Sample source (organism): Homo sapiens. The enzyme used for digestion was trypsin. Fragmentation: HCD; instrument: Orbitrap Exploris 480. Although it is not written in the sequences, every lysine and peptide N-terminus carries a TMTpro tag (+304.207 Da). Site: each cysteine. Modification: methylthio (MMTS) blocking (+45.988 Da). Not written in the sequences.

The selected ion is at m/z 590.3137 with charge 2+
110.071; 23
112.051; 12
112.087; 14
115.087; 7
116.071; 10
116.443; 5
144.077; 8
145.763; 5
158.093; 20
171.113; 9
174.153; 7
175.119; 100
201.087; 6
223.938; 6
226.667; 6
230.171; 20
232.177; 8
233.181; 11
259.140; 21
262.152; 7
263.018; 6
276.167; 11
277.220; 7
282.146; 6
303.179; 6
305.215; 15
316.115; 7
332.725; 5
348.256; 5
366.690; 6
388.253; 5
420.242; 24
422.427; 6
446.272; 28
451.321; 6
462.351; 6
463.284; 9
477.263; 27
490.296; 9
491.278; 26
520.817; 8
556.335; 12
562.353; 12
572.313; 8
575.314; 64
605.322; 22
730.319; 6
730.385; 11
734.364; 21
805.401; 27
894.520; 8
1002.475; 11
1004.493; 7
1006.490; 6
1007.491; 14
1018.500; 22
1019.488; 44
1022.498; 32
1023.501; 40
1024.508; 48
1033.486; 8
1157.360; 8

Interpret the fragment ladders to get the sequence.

The precursor ion (m/z 590.3137, charge 2+) has a neutral mass of 1178.613 Da.

Stepping through the y ions from the C-terminus, beginning from water plus a proton (19.018):
y1 175.119: +156.101 = R
y2 276.167: +101.048 = T
y4 446.272: +170.105 = possibly A + V, or G + L/I (order not shown)
y5 575.314: +129.042 = E
Step from the last y ion to MH+: 604.31 = a gap (residues unknown)

b ladder from the N-terminus, baseline proton = 1.007:
b2 490.296: +489.289 = possibly A + N, or G + Q, after taking off the terminal +304.21 (order not shown)
b3 605.322: +115.026 = D
b4 734.364: +129.042 = E
b5 805.401: +71.037 = A
The gap from the last b ion to the whole peptide (MH+, less water) is 356.21, which corresponds to a gap (residues unknown)

Given the precursor mass, the b ion at 805.401 and the y ion at 276.167 break bonds that are 99.06 apart: V

Result: [489.289]DEAVTR, incomplete where a mass is shown.

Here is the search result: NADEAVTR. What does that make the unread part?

Gap 489.289 -> [+304.2071]-NA (489.287)
Its calculated mass is 1178.622 Da, and the precursor gives 1178.613.

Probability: 99%
Peak identities: imm R-NH3 at 112.09, y1-NH3 at 158.09, y1 at 175.12, y2-NH3 at 259.14, y2 at 276.17, cleaved tag at 305.22, ADE internal at 316.12, y4 at 446.27, b2 at 490.30, y5 at 575.31, b3 at 605.32, b4 at 734.36, b5 at 805.40